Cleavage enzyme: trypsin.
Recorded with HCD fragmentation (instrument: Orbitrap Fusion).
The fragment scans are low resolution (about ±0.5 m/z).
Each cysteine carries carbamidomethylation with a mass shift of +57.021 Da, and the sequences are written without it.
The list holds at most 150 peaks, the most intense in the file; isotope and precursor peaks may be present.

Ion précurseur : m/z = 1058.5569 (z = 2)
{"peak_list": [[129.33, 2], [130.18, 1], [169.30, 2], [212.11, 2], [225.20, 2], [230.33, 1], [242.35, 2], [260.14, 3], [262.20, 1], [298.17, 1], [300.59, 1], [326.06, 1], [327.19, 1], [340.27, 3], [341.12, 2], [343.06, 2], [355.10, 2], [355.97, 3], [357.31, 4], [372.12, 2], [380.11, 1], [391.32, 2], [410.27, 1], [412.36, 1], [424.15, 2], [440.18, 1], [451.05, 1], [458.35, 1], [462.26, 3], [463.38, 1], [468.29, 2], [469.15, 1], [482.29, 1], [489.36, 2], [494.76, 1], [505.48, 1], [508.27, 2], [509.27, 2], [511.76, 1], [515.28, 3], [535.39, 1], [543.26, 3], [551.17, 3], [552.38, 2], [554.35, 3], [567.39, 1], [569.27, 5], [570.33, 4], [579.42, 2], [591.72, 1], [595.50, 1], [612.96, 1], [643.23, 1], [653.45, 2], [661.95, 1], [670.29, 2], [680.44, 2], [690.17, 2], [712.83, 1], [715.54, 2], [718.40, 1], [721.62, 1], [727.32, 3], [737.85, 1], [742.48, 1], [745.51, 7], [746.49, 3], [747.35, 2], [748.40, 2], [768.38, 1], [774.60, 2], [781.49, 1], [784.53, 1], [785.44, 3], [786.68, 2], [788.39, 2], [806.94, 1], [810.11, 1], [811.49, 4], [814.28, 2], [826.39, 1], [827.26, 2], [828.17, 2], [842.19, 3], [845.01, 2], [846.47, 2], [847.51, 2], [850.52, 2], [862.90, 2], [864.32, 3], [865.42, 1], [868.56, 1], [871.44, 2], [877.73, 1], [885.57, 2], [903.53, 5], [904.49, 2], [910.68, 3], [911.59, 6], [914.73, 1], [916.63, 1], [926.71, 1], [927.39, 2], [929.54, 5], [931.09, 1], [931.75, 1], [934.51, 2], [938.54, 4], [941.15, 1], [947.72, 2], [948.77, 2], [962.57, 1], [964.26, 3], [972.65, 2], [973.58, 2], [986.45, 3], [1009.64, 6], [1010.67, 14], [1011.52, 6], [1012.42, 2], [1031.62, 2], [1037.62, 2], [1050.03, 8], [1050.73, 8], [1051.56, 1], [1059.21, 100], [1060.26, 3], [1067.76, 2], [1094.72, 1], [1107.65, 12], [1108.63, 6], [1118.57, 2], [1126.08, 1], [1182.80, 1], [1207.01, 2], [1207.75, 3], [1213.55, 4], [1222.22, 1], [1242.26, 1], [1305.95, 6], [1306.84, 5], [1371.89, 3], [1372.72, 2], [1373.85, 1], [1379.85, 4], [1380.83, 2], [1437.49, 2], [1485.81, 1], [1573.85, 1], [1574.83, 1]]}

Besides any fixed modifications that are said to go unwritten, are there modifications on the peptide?
Nope.

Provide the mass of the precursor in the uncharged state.
Take the m/z, subtract 1.00728, multiply what remains by 2, and you get 2115.099 Da.

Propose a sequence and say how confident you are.
LKDVSHMVVGFGTPGEAMLK
How sure: strong

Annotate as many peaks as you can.
y11	1107.65
y10	1050.73
p-H2O(2+)	1050.03
y7	745.51
b9	1009.64
y11 13C	1108.63
y13	1305.95
y13 13C	1306.84
y9	903.53
b3	357.31
b7	811.49
y7 13C	746.49
b8	910.68
b3-NH3	340.27
y4	462.26
b13	1371.89
y2	260.14
b13 13C	1372.72
b6	680.44
b2-NH3	225.20
y9-H2O	885.57
y8	846.47
y9 13C	904.49
y3	391.32
y13(2+)	653.45
b2	242.35
y15	1573.85
y10 13C	1051.56
y15 13C	1574.83
y4 13C	463.38

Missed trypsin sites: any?
Missed sites: 1, after K2.

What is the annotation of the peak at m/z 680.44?
m/z 680.44 is labelled b6, which refers to the first 6 residues (LKDVSH), charge 1+.

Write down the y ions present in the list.
y2, y3, y4, y7, y8, y9, y10, y11, y13 and y15.